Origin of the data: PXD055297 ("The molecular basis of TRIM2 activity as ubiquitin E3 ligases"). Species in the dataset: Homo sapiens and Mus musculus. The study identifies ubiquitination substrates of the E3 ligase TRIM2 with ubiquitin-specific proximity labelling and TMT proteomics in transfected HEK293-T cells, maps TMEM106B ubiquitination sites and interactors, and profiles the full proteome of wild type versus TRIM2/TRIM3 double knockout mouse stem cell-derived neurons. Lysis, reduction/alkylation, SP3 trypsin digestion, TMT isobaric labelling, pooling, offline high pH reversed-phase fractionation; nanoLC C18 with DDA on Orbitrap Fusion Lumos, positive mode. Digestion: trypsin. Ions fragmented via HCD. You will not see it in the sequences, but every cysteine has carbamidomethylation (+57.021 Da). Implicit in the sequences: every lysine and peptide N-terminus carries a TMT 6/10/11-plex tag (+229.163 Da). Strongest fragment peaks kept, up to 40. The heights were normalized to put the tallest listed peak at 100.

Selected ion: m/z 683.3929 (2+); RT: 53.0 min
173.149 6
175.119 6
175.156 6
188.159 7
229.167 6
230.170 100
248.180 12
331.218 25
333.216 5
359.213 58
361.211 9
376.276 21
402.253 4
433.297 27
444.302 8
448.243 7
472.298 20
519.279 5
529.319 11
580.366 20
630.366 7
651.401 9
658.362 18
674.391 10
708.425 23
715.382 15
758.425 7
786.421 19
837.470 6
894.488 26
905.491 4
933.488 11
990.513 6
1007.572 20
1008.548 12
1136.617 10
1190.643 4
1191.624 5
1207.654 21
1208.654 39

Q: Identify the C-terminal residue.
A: Lysine (K).

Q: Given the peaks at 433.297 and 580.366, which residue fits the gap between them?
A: A difference of 147.069 is observed; it matches phenylalanine (F), residue mass 147.068.

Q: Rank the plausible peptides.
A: ELGEGAFGK
Estimated confidence: high
Close rivals: none in contention

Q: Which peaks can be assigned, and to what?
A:
230.17,cleaved tag
331.22,a1
359.21,b1
376.28,y1
433.30,y2
444.30,a2
472.30,b2
529.32,b3
580.37,y3
630.37,a4
651.40,y4
658.36,b4
674.39,p-H2O^2+
708.43,y5
715.38,b5
758.43,a6
786.42,b6
837.47,y6
894.49,y7
905.49,a7
933.49,b7
990.51,b8
1007.57,y8

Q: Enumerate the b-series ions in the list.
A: b1, b2, b3, b4, b5, b6, b7 and b8.